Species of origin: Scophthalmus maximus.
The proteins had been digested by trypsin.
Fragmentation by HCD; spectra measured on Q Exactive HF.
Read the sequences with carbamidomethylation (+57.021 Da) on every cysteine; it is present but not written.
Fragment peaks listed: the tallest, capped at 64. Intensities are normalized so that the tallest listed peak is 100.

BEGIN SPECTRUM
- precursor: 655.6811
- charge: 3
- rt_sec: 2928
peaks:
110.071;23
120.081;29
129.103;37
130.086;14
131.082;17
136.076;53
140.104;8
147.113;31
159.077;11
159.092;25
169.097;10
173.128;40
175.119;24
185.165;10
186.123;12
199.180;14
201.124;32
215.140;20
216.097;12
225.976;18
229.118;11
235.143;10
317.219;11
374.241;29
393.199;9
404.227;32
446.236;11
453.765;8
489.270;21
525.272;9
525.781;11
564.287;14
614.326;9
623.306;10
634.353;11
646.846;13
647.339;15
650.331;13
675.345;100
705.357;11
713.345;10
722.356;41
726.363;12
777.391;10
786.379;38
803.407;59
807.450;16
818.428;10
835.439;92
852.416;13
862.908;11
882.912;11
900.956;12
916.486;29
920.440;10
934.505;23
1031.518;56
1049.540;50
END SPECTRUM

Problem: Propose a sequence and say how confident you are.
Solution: SAIAHQGGLVDLQWDGGLK [secure, 99%]

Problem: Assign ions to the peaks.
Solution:
ion	m/z
y1	147.113
y3	317.219
y4	374.241
y5	489.270
y6	675.345
y7	803.407
y8	916.486
y9	1031.518
b2	159.077
b8	722.356
b9	835.439
b10	934.505
b11	1049.540
b11++	525.272
y1-H2O	129.103
y1-NH3	130.086
y7-NH3	786.379
y7-H2O++	393.199
b9-NH3	818.428
b18-H2O++	900.956
a2	131.082
a9	807.450
DL-CO internal	201.124
DL internal	229.118
Imm-H	110.071
Imm-W	159.092

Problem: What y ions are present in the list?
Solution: y1, y3, y4, y5, y6, y7, y8 and y9.